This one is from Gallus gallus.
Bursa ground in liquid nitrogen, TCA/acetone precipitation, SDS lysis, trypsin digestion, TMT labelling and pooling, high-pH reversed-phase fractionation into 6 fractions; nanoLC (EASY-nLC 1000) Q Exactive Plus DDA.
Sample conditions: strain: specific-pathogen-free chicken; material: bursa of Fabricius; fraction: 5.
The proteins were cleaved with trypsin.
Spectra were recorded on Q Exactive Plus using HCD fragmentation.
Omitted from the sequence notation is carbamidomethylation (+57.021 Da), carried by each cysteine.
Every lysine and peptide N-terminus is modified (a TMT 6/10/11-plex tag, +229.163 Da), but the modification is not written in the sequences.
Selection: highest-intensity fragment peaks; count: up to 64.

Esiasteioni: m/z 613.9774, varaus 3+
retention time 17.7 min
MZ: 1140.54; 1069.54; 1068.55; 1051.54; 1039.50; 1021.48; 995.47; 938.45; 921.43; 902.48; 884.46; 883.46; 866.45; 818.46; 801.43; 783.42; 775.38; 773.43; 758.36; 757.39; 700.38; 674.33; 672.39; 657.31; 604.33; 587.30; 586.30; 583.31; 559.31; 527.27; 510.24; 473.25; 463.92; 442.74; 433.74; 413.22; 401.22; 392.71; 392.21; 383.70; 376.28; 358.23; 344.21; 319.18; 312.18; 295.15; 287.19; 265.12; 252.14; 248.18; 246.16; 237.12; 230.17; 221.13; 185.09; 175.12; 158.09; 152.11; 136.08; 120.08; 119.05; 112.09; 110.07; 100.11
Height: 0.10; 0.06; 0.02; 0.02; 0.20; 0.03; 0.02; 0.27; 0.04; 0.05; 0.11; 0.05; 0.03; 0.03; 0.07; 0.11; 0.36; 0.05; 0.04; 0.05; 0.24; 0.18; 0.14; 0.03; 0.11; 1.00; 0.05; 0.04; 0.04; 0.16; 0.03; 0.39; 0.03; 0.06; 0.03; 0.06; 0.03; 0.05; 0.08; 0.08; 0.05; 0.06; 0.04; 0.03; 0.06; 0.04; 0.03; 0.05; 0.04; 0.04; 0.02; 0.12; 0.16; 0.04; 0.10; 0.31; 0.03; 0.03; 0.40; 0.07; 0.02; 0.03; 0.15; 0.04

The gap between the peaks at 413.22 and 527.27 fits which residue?
Peak-to-peak difference 114.05; matches asparagine (N), residue mass 114.04.

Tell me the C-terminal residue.
Residue: arginine (R).

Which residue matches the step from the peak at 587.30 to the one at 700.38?
Subtraction gives 113.08, which matches the residue mass of leucine or isoleucine (L/I) (113.08).

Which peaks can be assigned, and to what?
175.12	y1 +R
312.18	y2 +H
413.22	y3 +T
527.27	y4 +N
674.33	y5 +F
775.38	y6 +T
938.45	y7 +Y
1039.50	y8 +T
1140.54	y9 +T
287.19	b1 +G
358.23	b2 +A
473.25	b3 +D
587.30	b4 +N
700.38	b5 +L
801.43	b6 +T
902.48	b7 +T
158.09	y1-NH3
295.15	y2-NH3
510.24	y4-NH3
657.31	y5-NH3
758.36	y6-NH3
921.43	y7-NH3
1021.48	y8-H2O
783.42	b6-H2O
884.46	b7-H2O
559.31	a4
672.39	a5
773.43	a6
237.12	internal-TY-CO
265.12	internal-TY
110.07	imm H
112.09	imm R-NH3
120.08	imm F
136.08	imm Y
230.17	intact tag

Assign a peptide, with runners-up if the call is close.
1) GADNLTTYTFNTHR	99%

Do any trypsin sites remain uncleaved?
No missed sites.

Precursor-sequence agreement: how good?
Referenced to the computed m/z of 613.9777, the error is -0.6 ppm.

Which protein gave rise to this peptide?
Centromere protein V (CENPV, A0A8V1AF07), residues 131 to 144.

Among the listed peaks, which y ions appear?
y1, y2, y3, y4, y5, y6, y7, y8 and y9.